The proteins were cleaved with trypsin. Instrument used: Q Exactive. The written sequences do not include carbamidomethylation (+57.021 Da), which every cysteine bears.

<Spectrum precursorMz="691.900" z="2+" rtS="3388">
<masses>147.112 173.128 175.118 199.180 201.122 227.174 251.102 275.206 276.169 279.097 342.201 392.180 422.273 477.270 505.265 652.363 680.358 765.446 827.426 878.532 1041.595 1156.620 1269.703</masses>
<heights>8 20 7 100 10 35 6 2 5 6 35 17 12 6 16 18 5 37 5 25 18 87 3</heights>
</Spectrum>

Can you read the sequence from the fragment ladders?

Precursor m/z 691.900 at 2+ works out to 1381.785 Da neutral mass.

y ladder (C-terminus first), start = water + proton (19.018):
y1 147.112: +128.094 = K
y2 275.206: +128.094 = K
y3 422.273: +147.067 = F
y5 652.363: +230.090 = a gap that could be E + T, or M + V
y6 765.446: +113.083 = L/I
y7 878.532: +113.086 = L/I
y8 1041.595: +163.063 = Y
y9 1156.620: +115.025 = D
y10 1269.703: +113.083 = L/I
MH+ exceeds the last y ion by 113.09, corresponding to L/I

b series, N-terminal end first, starting from the mass of a proton (1.007):
b2 227.174: +226.167 = perhaps L/I + L/I
b3 342.201: +115.027 = D
b4 505.265: +163.064 = Y

These singly charged ions give only part of the sequence: LLDYLL<gap 230.090>FKK. Leu and Ile weigh the same, so both are written L.

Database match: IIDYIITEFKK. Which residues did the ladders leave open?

230.090 = TE (calculated 230.090)
The peptide's calculated mass is 1381.786 Da.

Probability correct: 99%
Ion assignments:
- y1, 147.112
- a2, 199.180
- b2, 227.174
- DY-CO internal, 251.102
- y2, 275.206
- FK internal, 276.169
- DY internal, 279.097
- b3, 342.201
- IDY internal, 392.180
- y3, 422.273
- a4, 477.270
- b4, 505.265
- y5, 652.363
- y6, 765.446
- y7, 878.532
- y8, 1041.595
- y9, 1156.620
- y10, 1269.703